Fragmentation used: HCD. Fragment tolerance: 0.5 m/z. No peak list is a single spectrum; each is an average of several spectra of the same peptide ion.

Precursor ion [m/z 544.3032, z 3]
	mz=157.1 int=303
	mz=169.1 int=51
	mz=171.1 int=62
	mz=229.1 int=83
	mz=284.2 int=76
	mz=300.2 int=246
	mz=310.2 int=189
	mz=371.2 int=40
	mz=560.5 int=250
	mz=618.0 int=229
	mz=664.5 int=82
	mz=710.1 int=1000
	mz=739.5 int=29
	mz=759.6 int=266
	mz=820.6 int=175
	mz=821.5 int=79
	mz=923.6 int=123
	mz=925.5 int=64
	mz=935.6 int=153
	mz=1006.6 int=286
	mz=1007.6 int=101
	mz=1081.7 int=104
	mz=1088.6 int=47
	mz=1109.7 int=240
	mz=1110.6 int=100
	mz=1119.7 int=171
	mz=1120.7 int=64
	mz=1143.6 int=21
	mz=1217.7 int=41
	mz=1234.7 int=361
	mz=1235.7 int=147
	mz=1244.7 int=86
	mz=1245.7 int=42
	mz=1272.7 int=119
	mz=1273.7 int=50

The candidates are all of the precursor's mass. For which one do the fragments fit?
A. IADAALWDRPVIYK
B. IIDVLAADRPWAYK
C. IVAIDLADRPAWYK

Option C.

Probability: 99%
Explained peaks: y12++ at 710.1, y10 at 1234.7, y8 at 1006.6, y13++ at 759.6, y9++ at 560.5, y10++ at 618.0, y2 at 310.2, y6 at 820.6, y9 at 1119.7, y7 at 935.6, y10 isotope at 1235.7, y8 isotope at 1007.6, y5 at 664.5, y6 isotope at 821.5, b3 at 284.2, y9 isotope at 1120.7, y10-NH3 at 1217.7